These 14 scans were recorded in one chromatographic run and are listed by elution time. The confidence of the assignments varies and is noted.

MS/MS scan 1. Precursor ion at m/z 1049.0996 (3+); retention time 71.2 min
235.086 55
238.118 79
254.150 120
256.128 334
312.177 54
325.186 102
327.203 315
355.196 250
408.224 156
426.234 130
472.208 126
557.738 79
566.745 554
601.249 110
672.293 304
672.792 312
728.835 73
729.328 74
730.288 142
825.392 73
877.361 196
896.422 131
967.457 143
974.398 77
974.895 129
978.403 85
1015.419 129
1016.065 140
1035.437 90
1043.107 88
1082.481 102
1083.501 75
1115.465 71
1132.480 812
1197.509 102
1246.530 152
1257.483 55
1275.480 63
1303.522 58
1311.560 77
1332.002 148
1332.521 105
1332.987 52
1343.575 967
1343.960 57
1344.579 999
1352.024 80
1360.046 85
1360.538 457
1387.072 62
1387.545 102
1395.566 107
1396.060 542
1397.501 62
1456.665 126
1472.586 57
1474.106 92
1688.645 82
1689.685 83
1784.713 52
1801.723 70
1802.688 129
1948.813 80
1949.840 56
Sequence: TPGVAGGGGGGGAADDGGC[+57.0215]GC[+57.0215]LPNPGTFEEC[+57.0215]HR as its M+1 isotope, 75%
Precursor neutral mass: 3144.277 Da (M+1 peak)
Peak labels: 238.118 (b3-H2O), 254.150 (int PGV), 256.128 (b3), 312.177 (y2), 325.186 (int LPN), 327.203 (a4), 355.196 (b4), 408.224 (b5-H2O), 426.234 (b5), 472.208 (y3), 557.738 (y9-H2O++), 566.745 (y9++), 601.249 (y4), 672.293 (y11++), 672.792 (y11++ isotope), 728.835 (y12++), 730.288 (y5), 825.392 (b12), 877.361 (y6), 896.422 (b13), 967.457 (b14), 974.398 (y17++), 974.895 (y17++ isotope), 978.403 (y7), 1035.437 (y8), 1082.481 (b15), 1115.465 (y9-NH3), 1132.480 (y9), 1197.509 (b16), 1246.530 (y10), 1311.560 (b18), 1343.575 (y11), 1344.579 (y11 isotope), 1360.046 (y28++), 1360.538 (y28++ isotope), 1395.566 (y29++), 1396.060 (y29++ isotope), 1456.665 (y12), 1688.645 (b21), 1801.723 (b22)

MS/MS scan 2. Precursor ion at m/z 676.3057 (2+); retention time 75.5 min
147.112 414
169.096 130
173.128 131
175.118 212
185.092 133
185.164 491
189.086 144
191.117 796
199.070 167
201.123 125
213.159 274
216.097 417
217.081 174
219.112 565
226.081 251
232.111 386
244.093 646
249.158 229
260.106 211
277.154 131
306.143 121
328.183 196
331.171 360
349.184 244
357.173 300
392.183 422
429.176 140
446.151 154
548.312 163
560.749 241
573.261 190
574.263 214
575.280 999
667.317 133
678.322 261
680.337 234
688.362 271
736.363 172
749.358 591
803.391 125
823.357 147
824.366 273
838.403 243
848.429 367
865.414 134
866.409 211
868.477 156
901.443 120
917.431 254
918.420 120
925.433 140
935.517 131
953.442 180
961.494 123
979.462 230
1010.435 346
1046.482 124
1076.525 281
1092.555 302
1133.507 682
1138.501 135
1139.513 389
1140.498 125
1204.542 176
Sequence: FASENDLPEW[+15.9949]K, 75%
Precursor neutral mass: 1350.597 Da
Peak labels: 147.112 (y1), 191.117 (a2), 219.112 (b2), 306.143 (b3), 349.184 (y2), 429.176 (int PEW[+15.9949]), 446.151 (int SEND), 575.280 (y4), 688.362 (y5), 803.391 (y6), 917.431 (y7), 1046.482 (y8), 1133.507 (y9), 1204.542 (y10)

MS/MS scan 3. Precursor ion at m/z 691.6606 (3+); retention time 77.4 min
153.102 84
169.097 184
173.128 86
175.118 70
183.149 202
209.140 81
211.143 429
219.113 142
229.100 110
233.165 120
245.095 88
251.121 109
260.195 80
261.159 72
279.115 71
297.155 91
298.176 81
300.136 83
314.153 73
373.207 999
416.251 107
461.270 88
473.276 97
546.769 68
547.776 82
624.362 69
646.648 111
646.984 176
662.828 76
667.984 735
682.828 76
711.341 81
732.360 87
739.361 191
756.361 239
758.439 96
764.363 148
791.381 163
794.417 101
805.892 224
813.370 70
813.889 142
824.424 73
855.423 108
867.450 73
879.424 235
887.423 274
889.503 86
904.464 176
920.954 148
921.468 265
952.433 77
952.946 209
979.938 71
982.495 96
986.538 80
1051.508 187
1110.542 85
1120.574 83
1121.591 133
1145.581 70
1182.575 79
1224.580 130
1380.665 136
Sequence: APMFVM[+15.9949]GVNQDKYDNSLK, 90%; or APM[+15.9949]FVMGVNQDKYDNSLK, 5%
Monoisotopic mass: 2071.9707 Da
Precursor error: -5.2 ppm
Precursor neutral mass: 2071.960 Da
Peak labels (top candidate): 169.097 (b2), 260.195 (y2), 300.136 (b3), 461.270 (y4), 546.769 (y9-H2O++), 667.984 (y17+++), 732.360 (y13-CH4SO++), 739.361 (y6), 764.363 (y13++), 813.889 (y14++), 855.423 (y15-CH4SO++), 867.450 (y7), 887.423 (y15++), 952.946 (y16++), 982.495 (y8), 1110.542 (y9), 1224.580 (y10), 1380.665 (y12)

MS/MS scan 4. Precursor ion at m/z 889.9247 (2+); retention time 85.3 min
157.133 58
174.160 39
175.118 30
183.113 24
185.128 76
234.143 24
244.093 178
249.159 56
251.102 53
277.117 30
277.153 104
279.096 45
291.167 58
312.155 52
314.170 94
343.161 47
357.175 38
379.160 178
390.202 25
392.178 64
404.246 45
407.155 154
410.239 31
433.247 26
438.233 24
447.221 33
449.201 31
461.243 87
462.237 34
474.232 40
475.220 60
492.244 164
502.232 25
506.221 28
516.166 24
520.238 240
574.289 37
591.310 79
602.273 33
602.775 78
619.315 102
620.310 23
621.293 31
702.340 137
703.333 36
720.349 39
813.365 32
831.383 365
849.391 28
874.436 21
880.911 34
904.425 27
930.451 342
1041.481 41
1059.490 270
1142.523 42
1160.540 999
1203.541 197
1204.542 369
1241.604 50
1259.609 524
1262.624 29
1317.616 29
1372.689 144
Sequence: GADYLVTEVEN[-17.0265]GGSLGSK, 70%
Precursor neutral mass: 1777.835 Da
Peak labels: 234.143 (y2), 244.093 (b3), 249.159 (int YL-CO), 251.102 (int DY-CO), 277.153 (int YL), 279.096 (int DY), 291.167 (y3), 379.160 (a4), 392.178 (int DYL), 404.246 (y4), 407.155 (b4), 492.244 (a5), 502.232 (b5-H2O), 520.238 (b5), 591.310 (a6), 619.315 (b6), 702.340 (y8), 720.349 (b7), 813.365 (y9-H2O), 831.383 (y9), 849.391 (b8), 880.911 (prec-H2O++), 930.451 (y10), 1041.481 (y11-H2O), 1059.490 (y11), 1142.523 (y12-H2O), 1160.540 (y12), 1241.604 (y13-H2O), 1259.609 (y13), 1372.689 (y14)

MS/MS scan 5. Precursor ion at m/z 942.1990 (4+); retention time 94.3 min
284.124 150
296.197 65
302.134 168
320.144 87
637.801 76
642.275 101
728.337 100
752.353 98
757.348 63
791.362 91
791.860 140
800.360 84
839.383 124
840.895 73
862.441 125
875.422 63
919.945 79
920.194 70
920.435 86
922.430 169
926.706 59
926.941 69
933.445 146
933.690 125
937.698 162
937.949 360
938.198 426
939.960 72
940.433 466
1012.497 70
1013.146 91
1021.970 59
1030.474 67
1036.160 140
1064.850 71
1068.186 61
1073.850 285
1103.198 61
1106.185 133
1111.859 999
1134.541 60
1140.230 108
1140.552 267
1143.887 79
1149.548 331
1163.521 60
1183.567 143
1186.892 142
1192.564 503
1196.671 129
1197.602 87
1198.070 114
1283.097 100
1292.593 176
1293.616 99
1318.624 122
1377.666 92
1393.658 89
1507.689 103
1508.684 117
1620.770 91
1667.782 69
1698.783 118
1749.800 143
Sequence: LSLEGDHSTPPSAYGSVKPYTNFDAERDALNIETA, 90%
Monoisotopic mass: 3764.7806 Da
Precursor error: -3.6 ppm
Precursor neutral mass: 3764.767 Da
Peak labels: 296.197 (b3-H2O), 302.134 (y3-H2O), 320.144 (y3), 637.801 (b13-H2O++), 728.337 (b14++), 752.353 (b7), 791.362 (b16-H2O++), 791.860 (b16-H2O++ isotope), 800.360 (b16++), 839.383 (b8), 840.895 (b17-H2O++), 922.430 (b9-H2O), 937.698 (prec-H2O++++), 937.949 (prec-NH3++++), 938.198 (prec-NH3++++ isotope), 940.433 (b9), 1036.160 (b29+++), 1073.850 (b30+++), 1111.859 (b31+++), 1134.541 (b11), 1149.548 (b32+++), 1192.564 (b33+++), 1292.593 (b13), 1507.689 (y28++), 1698.783 (b17)

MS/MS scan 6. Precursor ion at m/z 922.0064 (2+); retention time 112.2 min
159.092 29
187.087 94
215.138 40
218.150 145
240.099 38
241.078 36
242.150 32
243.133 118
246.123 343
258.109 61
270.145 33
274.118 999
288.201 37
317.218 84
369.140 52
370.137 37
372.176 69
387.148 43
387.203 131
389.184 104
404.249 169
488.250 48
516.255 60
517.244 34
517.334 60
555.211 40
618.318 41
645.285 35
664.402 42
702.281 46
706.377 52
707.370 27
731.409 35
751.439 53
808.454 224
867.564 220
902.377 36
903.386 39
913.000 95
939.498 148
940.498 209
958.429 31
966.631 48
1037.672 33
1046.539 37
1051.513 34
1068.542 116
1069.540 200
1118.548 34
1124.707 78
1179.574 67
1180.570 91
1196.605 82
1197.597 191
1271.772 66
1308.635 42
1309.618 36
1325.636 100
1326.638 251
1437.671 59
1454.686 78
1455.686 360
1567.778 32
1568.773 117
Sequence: QGGGSGQFSAVPLNLIGLK, 90%
Monoisotopic mass: 1841.9999 Da
Precursor error: -0.9 ppm
Precursor neutral mass: 1841.998 Da
Peak labels: 317.218 (y3), 370.137 (b5-NH3), 555.211 (b7-NH3), 702.281 (b8-NH3), 867.564 (y8), 913.000 (prec-H2O++), 958.429 (b11-H2O), 966.631 (y9), 1037.672 (y10), 1124.707 (y11), 1271.772 (y12)

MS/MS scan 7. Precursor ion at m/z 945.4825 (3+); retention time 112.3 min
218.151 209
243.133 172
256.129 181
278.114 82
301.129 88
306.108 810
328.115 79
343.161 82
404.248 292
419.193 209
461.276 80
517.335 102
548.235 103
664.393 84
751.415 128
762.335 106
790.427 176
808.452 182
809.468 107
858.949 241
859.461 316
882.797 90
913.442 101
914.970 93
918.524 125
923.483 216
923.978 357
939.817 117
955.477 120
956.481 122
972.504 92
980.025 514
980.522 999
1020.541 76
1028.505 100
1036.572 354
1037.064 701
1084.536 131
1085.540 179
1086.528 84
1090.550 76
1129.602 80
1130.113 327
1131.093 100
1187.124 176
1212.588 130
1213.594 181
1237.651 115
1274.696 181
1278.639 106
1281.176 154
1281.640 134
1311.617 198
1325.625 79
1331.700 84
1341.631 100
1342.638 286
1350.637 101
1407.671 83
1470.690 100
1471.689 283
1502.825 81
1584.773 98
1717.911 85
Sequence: ATTSTNWILESQN[+0.9840]INELKSEINSLK, 70%; or ATTSTNWILESQ[+0.9840]NINELKSEINSLK, 25%
Precursor neutral mass: 2833.426 Da
Peak labels (top candidate): 256.129 (b3-H2O), 343.161 (b4-H2O), 461.276 (y4), 762.335 (b7), 790.427 (y7), 859.461 (y15++), 914.970 (y16-H2O++), 918.524 (y8), 923.978 (y16++), 939.817 (prec-NH3+++), 980.522 (y17++), 1037.064 (y18++), 1130.113 (y19++), 1187.124 (y20++), 1237.651 (y21++), 1274.696 (y11), 1281.176 (y22++), 1331.700 (y23++), 1502.825 (y13), 1717.911 (y15)

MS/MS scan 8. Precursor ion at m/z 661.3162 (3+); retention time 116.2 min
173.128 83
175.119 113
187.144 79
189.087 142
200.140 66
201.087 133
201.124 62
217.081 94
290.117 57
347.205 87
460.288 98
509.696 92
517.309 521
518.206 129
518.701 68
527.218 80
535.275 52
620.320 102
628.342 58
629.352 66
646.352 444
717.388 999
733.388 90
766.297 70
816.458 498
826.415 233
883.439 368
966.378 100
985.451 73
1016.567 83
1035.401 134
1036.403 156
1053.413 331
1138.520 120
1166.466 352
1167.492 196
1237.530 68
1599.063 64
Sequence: DTNGENIAESLVAEGLATR with a sodium ion in place of a proton (+21.982 Da) (unlocalised), 90%
Precursor neutral mass: 1980.927 Da
Peak labels: 173.128 (int SL-CO), 175.119 (y1), 189.087 (a2), 201.087 (int AE), 201.124 (int SL), 217.081 (b2), 347.205 (y3), 460.288 (y4), 517.309 (y5), 628.342 (y6-H2O), 646.352 (y6), 717.388 (y7), 733.388 (y14++), 816.458 (y8), 826.415 (y16++), 883.439 (y17++), 966.378 (b9), 1016.567 (y10), 1035.401 (b10-H2O), 1036.403 (b10-H2O isotope), 1053.413 (b10)

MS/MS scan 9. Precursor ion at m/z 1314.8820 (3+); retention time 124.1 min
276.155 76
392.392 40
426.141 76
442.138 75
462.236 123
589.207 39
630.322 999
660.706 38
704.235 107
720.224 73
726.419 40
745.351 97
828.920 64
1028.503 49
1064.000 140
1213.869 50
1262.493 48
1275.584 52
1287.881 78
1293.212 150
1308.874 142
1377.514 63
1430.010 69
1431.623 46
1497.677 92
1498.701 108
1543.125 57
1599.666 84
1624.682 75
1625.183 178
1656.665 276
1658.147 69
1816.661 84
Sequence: [+43.0058]-M[+15.9949]DHYDSQQTNDYMQPEEDWDRDLLLDPAWEK, 15%; or [+43.0058]-MDHYDSQQTNDYM[+15.9949]QPEEDWDRDLLLDPAWEK, 10%
Precursor neutral mass: 3941.624 Da
Peak labels (top candidate): 276.155 (y2), 462.236 (y3), 630.322 (y5), 745.351 (y6), 828.920 (y13++), 1064.000 (y17++), 1308.874 (prec-H2O+++), 1430.010 (b22++), 1431.623 (y23-NH3++), 1543.125 (b24++), 1599.666 (b25++), 1816.661 (b14)

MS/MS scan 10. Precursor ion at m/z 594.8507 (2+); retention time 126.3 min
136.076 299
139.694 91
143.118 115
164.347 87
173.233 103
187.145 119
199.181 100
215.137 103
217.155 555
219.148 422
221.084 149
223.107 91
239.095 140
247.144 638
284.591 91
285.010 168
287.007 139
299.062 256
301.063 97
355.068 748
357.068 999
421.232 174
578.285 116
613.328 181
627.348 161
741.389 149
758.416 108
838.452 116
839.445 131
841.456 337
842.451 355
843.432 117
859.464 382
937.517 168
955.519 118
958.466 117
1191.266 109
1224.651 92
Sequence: VFIGNLNTLVV, 85%
Monoisotopic mass: 1187.6914 Da
Precursor error: -3.8 ppm
Precursor neutral mass: 1187.687 Da
Peak labels: 217.155 (y2), 219.148 (a2), 247.144 (b2), 627.348 (b6-NH3), 741.389 (b7-NH3), 758.416 (b7), 841.456 (b8-H2O), 842.451 (b8-NH3), 859.464 (b8), 955.519 (b9-NH3)

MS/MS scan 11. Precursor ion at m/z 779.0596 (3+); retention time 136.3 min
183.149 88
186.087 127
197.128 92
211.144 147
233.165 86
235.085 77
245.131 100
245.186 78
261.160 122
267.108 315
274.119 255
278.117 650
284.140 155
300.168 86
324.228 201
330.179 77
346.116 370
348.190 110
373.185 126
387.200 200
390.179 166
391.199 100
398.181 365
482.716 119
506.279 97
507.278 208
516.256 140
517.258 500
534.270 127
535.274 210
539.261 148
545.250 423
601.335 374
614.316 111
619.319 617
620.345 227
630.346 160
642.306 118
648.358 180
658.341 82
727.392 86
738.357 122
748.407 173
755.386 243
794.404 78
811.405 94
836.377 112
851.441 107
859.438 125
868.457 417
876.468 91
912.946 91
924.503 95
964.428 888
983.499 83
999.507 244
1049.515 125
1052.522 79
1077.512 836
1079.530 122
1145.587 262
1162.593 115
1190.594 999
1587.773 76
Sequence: HEPVGVC[+57.0215]GQIIPWNFPLLMQ, 99%
Monoisotopic mass: 2334.1653 Da
Precursor error: -3.6 ppm
Precursor neutral mass: 2334.157 Da
Peak labels: 183.149 (int IP-CO), 186.087 (int GQ), 197.128 (int PV), 211.144 (int IP), 245.131 (int LM), 267.108 (b2), 278.117 (y2), 284.140 (int PW), 324.228 (int IIP), 346.116 (int C[+57.0215]GQ), 390.179 (b7++), 391.199 (y3), 398.181 (int PWN), 482.716 (b9++), 539.261 (b10++), 545.250 (int PWNF), 601.335 (y5), 619.319 (b6), 642.306 (int PWNFP), 748.407 (y6), 755.386 (int PWNFPL), 836.377 (b8), 964.428 (b9), 1049.515 (a10), 1077.512 (b10), 1145.587 (y9), 1190.594 (b11), 1587.773 (b14)

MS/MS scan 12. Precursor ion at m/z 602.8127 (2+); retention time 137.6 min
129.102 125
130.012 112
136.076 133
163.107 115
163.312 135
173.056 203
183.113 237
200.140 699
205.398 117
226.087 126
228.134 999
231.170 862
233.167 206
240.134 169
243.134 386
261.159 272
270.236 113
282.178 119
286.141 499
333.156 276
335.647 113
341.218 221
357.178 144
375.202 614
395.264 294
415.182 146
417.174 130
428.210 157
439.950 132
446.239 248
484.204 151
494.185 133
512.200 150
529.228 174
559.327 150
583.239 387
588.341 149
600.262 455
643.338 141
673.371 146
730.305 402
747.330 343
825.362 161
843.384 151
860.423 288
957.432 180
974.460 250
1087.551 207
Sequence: GDLENAFLNLV, 99%
Monoisotopic mass: 1203.6136 Da
Precursor error: -2.2 ppm
Precursor neutral mass: 1203.611 Da
Peak labels: 173.056 (b2), 231.170 (y2), 286.141 (b3), 333.156 (int NAF), 341.218 (int LNL), 357.178 (int LEN), 375.202 (int FLN), 415.182 (b4), 446.239 (int NAFL), 512.200 (b5-NH3), 529.228 (b5), 583.239 (b6-NH3), 588.341 (y5-NH3), 600.262 (b6), 730.305 (b7-NH3), 747.330 (b7), 843.384 (b8-NH3), 860.423 (b8), 957.432 (b9-NH3), 974.460 (b9), 1087.551 (b10)

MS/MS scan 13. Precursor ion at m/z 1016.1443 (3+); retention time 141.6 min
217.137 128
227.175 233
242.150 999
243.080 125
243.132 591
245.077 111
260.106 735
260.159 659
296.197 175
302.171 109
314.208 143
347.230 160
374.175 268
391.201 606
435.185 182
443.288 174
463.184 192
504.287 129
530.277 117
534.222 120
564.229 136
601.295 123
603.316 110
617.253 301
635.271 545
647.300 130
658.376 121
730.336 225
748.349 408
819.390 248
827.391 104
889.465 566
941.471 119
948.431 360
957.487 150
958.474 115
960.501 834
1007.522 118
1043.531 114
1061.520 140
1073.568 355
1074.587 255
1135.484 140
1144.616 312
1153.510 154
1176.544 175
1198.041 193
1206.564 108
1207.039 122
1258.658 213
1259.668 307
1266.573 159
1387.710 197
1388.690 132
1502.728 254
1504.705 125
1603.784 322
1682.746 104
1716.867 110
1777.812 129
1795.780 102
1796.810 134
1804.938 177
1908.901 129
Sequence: TAFDEAIAELDTLNEDSYKDSTLIMQL, 90%
Monoisotopic mass: 3045.4376 Da
Precursor error: -8.7 ppm
Precursor neutral mass: 3045.411 Da
Peak labels: 242.150 (y2-H2O), 243.132 (y2-NH3), 260.159 (y2), 302.171 (int STL), 374.175 (y3-NH3), 391.201 (y3), 435.185 (b4), 463.184 (int AFDE), 504.287 (y4), 564.229 (b5), 617.253 (b6-H2O), 635.271 (b6), 730.336 (b7-H2O), 748.349 (b7), 819.390 (b8), 948.431 (b9), 1061.520 (b10), 1176.544 (b11), 1207.039 (b22-NH3++), 1504.705 (b14)

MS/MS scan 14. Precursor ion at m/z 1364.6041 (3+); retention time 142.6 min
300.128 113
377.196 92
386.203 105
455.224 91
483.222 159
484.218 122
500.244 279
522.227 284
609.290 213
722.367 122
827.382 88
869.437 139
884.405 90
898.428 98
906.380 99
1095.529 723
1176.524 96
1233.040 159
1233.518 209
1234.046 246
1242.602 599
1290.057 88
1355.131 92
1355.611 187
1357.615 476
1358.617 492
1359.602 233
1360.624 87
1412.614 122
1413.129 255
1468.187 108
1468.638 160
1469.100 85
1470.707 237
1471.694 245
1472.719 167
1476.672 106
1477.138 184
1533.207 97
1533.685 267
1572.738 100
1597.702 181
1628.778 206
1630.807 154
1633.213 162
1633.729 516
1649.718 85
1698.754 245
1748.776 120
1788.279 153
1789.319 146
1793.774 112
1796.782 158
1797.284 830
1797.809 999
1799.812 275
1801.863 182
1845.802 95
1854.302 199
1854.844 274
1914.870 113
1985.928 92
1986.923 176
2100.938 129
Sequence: SLGQNPTEAELQDMINEVDADGNGTIDFPEFLTMMAR, carrying a sodium ion in place of a proton (+21.982 Da) at an undetermined site, 90%
Precursor neutral mass: 4090.790 Da
Peak labels: 300.128 (int GQN), 377.196 (y3), 386.203 (b4), 483.222 (b5-NH3), 500.244 (b5), 609.290 (y5), 722.367 (y6), 827.382 (b8), 869.437 (y7), 898.428 (b9), 1095.529 (y9), 1233.040 (y22++), 1242.602 (y10), 1357.615 (y11), 1358.617 (prec-H2O+++), 1412.614 (y25++), 1470.707 (y12), 1533.207 (y27++), 1597.702 (y28++), 1628.778 (y14), 1633.213 (y29++), 1633.729 (y29++ isotope), 1788.279 (y32-NH3++), 1796.782 (y32++), 1914.870 (y17), 1985.928 (y18), 1986.923 (y18 isotope), 2100.938 (y19)

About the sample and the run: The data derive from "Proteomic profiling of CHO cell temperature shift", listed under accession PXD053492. The sample material stems from Cricetulus griseus. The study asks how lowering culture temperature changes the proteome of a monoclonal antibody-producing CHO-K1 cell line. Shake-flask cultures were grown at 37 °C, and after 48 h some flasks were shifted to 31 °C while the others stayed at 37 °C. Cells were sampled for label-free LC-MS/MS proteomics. Digestion enzyme: trypsin. The measurements used Orbitrap Eclipse as the mass spectrometer and HCD for fragmentation.